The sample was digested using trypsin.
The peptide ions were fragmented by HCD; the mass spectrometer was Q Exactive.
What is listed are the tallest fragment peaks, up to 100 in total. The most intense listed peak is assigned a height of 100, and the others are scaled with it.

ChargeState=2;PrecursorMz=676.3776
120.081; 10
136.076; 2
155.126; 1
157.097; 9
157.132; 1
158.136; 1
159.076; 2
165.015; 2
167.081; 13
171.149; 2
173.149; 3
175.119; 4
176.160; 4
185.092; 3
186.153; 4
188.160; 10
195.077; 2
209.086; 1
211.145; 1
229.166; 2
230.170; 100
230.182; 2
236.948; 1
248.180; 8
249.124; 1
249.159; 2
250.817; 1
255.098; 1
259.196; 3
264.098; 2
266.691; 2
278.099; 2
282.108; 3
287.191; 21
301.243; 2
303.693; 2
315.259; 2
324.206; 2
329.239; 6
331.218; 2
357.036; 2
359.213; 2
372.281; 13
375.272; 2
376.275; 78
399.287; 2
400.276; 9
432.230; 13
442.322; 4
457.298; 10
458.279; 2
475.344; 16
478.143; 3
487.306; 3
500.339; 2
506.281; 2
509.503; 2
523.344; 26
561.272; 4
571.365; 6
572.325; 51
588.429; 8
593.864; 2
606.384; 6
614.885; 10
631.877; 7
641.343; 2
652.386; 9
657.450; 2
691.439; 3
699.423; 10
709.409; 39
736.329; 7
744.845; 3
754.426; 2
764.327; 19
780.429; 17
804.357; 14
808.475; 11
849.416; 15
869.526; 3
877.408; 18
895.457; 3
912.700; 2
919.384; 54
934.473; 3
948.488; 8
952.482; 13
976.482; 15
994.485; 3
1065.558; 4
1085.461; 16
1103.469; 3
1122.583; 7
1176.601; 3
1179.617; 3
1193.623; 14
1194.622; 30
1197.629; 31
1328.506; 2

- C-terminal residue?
  Lysine (K)

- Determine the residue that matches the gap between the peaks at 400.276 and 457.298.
  The residue matching the gap of 57.022 is glycine (G), residue mass 57.021.

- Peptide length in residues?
  Its length is 8 residues.

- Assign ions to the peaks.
  376.28  y1 +K(tmt)
780.43  y4 +C(cam)IM
895.46  y5 +D
952.48  y6 +G
1065.56  y7 +L
287.19  b1 +(tmt)-G
400.28  b2 +L
457.30  b3 +G
572.33  b4 +D
976.48  b7 +C(cam)IM
934.47  y6-H2O
259.20  a1
372.28  a2
948.49  a7
230.17  tag ion

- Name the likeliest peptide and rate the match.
  1. (tmt)-GLGDC(cam)IMK(tmt), probability 90%

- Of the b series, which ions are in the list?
  b1, b2, b3, b4 and b7.

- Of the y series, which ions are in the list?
  y1, y4, y5, y6 and y7.

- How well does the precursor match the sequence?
  The m/z should be 676.3775 in theory, so the error is +0.1 ppm.